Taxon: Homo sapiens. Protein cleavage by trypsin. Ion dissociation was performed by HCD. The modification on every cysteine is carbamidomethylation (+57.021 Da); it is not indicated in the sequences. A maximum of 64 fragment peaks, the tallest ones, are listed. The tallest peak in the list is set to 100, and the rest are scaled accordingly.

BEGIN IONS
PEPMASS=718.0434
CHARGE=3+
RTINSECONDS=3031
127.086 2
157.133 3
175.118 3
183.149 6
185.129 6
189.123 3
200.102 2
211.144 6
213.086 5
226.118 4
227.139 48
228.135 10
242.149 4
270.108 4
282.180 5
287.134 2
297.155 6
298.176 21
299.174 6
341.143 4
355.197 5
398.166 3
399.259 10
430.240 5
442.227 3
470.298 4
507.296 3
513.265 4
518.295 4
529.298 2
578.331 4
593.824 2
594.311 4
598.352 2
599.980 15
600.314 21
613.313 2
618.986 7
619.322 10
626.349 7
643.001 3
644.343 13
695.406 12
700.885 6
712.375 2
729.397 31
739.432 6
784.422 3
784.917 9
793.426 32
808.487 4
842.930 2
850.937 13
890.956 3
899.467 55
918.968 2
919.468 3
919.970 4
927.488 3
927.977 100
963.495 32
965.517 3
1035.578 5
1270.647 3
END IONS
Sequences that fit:
- [+42.0106]-ALAGPDQGITEILMNRPSAR | 99%
Explained intensity: 72%
Cleavages seen: 12 of 19
Protein's organism: Homo sapiens
Order not fixed by the main ion series: A1-L2, I12-R16, P17-A19
Fragment assignments: 175.12: y1, 430.24: y4, 529.30: y9 2+, 593.82: y10 2+, 644.34: y11 2+, 700.89: y12 2+, 729.40: y13 2+, 793.43: y14 2+, 850.94: y15 2+, 899.47: y16 2+, 927.98: y17 2+, 618.99: y17 3+, 963.50: y18 2+, 227.14: b2, 298.18: b3, 355.20: b4, 927.49: y8-NH3, 1270.65: y11-NH3, 784.42: y14-H2O 2+, 784.92: y14-NH3 2+, 890.96: y16-NH3 2+, 918.97: y17-H2O 2+, 919.47: y17-NH3 2+, 157.13: internal-LA-CO, 185.13: internal-LA, 213.09: internal-PD, 226.12: internal-AGP, 242.15: internal-LAG, 270.11: internal-GPD, 341.14: internal-PDQ, 398.17: internal-GPDQ, 619.32: y17 3+ M+1, 919.97: y17-NH3 2+ M+1